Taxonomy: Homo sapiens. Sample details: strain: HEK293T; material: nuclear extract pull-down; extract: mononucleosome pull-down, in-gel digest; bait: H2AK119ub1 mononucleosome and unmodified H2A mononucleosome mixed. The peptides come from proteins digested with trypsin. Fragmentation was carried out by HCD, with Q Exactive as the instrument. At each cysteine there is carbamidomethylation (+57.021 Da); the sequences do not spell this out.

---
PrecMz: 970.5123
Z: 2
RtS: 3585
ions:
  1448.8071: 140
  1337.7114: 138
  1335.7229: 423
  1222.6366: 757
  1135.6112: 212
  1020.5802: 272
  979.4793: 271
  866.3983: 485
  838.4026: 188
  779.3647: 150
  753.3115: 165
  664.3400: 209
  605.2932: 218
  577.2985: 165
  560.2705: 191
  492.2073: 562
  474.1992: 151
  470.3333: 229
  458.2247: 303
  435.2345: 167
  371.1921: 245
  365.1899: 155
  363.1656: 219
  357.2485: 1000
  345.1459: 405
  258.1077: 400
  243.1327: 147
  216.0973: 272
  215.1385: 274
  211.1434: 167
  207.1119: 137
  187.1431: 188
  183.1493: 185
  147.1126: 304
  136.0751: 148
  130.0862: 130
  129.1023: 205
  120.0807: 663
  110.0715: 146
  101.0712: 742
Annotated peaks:
357.2485  y3
1222.6366  y11
101.0712  Q immonium
120.0807  F immonium
492.2073  b4
1335.7229  y12
258.1077  internal-QE
147.1126  y1
458.2247  internal-SQEL
215.1385  internal-EL-CO
216.0973  internal-SQ
1020.5802  y9
371.1921  internal-QEL
470.3333  y4
363.1656  b3
605.2932  b5
1135.6112  y10
129.1023  y1-H2O
183.1493  internal-LP-CO
211.1434  internal-LP
577.2985  a5
365.1899  internal-LNH
474.1992  b4-H2O
243.1327  internal-EL
110.0715  H immonium
1448.8071  y13
207.1119  a2
130.0862  y1-NH3
Candidate: FSQELLSN(+0.98)GELNHLPLK [very high]
Calculated mass: 1939.0051 Da | Matched intensity: 77% | Bond coverage: 9 of 16 | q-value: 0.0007 | Source protein: Nucleolar transcription factor 1 (UBTF, P17480) | Residues: 578-594 | Observed mass: 1939.010 Da